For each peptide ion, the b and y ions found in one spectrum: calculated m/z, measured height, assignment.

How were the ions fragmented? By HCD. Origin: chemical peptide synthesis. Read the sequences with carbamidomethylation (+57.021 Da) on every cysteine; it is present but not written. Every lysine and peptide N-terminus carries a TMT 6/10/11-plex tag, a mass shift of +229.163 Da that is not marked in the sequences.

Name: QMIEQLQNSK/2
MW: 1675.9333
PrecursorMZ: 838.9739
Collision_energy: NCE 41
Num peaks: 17
358.23 999 b1
376.28 210 y1
463.31 220 y2
489.27 759 b2
577.35 200 y3
602.35 360 b3
705.41 150 y4
731.40 410 b4
818.49 100 y5
859.45 340 b5
946.55 40 y6
972.54 80 b6
1075.59 40 y7
1100.60 40 b7
1188.68 20 y8
1214.64 10 b8
1319.72 20 y9

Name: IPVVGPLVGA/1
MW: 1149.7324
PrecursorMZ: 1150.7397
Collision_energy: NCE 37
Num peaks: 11
246.14 40 y3
343.25 999 b1
440.31 190 b2
456.28 60 y5
513.30 30 y6
539.38 430 b3
638.44 170 b4
695.47 110 b5
808.49 20 y9
905.60 50 b7
1004.67 20 b8

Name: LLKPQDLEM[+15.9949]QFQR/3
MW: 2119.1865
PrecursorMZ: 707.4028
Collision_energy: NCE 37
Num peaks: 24
175.12 240 y1
303.18 40 y2
343.25 320 b1
407.30 559 b3++
450.25 50 y3
455.83 20 b4++
456.34 220 b2
519.86 110 b5++
577.37 999 b6++
633.91 200 b7++
698.43 440 b8++
725.34 20 y5
771.95 60 b9++
813.60 70 b3
832.93 20 y11++
835.98 50 b10++
854.38 10 y6
889.48 30 y12++
909.52 20 b11++
967.47 50 y7
973.54 30 b12++
1082.49 10 y8
1153.73 10 b6
1307.60 70 y10

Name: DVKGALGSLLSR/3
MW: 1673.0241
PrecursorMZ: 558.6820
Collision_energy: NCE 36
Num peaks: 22
175.12 749 y1
262.15 77 y2
345.20 461 b1
375.24 58 y3
401.27 173 b3++
429.78 115 b4++
444.27 96 b2
465.29 384 b5++
488.32 38 y4
521.84 288 b6++
550.35 250 b7++
575.35 38 y5
593.86 999 b8++
615.89 211 y10++
632.37 192 y6
650.41 807 b9++
665.42 653 y11++
706.95 346 b10++
745.46 135 y7
750.46 327 b11++
816.49 58 y8
873.52 173 y9

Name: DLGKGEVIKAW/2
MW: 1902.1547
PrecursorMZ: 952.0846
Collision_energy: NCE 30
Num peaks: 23
345.20 180 b1
458.28 70 b2
515.30 30 b3
529.82 40 b6++
579.35 30 b7++
633.39 210 y3
635.89 40 b8++
694.94 40 y8++
723.45 70 y9++
746.48 90 y4
779.99 999 y10++
814.52 679 b9++
845.54 60 y5
850.04 629 b10++
872.56 90 b4
929.58 60 b5
974.59 30 y6
1031.61 110 y7
1058.62 80 b6
1157.69 90 b7
1270.78 90 b8
1445.89 30 y9
1558.97 50 y10

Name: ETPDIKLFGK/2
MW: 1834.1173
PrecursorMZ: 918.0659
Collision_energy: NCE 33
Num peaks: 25
359.21 849 b1
376.28 250 y1
433.30 420 y2
460.26 819 b2
525.86 140 y5++
571.84 100 b6++
580.37 390 y3
582.40 999 y6++
628.39 160 b7++
639.91 40 y7++
672.34 999 b4
688.44 589 y8++
693.45 360 y4
701.92 180 b8++
730.43 100 b9++
738.96 619 y9++
785.42 170 b5
1050.71 230 y5
1142.68 230 b6
1163.79 450 y6
1255.77 160 b7
1278.82 60 y7
1375.87 549 y8
1402.83 120 b8
1476.92 170 y9

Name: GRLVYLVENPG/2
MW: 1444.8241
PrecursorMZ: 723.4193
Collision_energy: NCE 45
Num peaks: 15
173.09 999 y2
287.14 30 y3
287.19 30 b1
409.76 330 b5++
443.29 130 b2
466.30 310 b6++
515.83 110 b7++
556.38 50 b3
580.36 80 b8++
655.45 80 b4
818.51 220 b5
931.59 160 b6
1030.66 50 b7
1159.70 40 b8
1273.75 30 b9

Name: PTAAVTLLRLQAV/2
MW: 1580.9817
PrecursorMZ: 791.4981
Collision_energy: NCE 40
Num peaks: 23
118.09 100 y1
189.12 50 y2
327.22 30 b1
428.27 599 b2
499.31 649 b3
542.35 140 y10++
570.34 999 b4
576.87 470 b9++
586.37 160 y5
633.41 60 b10++
669.41 829 b5
697.44 270 b11++
699.45 130 y6
732.96 90 b12++
770.46 979 b6
812.54 120 y7
883.55 559 b7
913.58 380 y8
996.63 250 b8
1012.65 250 y9
1083.69 390 y10
1154.73 360 y11
1255.77 310 y12

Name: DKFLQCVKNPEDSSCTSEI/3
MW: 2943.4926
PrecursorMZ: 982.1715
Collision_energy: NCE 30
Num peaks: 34
132.10 40 y1
261.14 60 y2
345.20 200 b1
348.18 50 y3
351.73 40 b2++
425.27 70 b3++
449.22 50 y4
481.81 170 b4++
545.84 220 b5++
609.25 40 y5
625.85 210 b6++
675.39 140 b7++
702.46 20 b2
783.32 30 y7
849.52 30 b3
854.02 529 b8++
911.04 999 b9++
959.56 30 b10++
962.61 60 b4
1024.08 210 b11++
1081.60 450 b12++
1090.67 50 b5
1124.44 130 y10
1125.11 140 b13++
1168.63 150 b14++
1238.48 30 y11
1248.65 120 b15++
1250.70 20 b6
1299.17 80 b16++
1300.66 40 y18++
1342.68 40 b17++
1349.77 30 b7
1407.21 30 b18++
1595.74 20 y12

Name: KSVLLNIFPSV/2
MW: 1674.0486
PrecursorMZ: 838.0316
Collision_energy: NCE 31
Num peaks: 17
205.12 40 y2
302.17 480 y3
449.24 130 y4
500.35 90 b5++
557.37 799 b6++
587.43 20 b1
613.92 999 b7++
674.46 10 b2
687.45 739 b8++
735.98 10 b9++
773.53 30 b3
779.49 30 b10++
886.61 40 b4
999.70 60 b5
1113.74 130 b6
1226.82 170 b7
1373.89 230 b8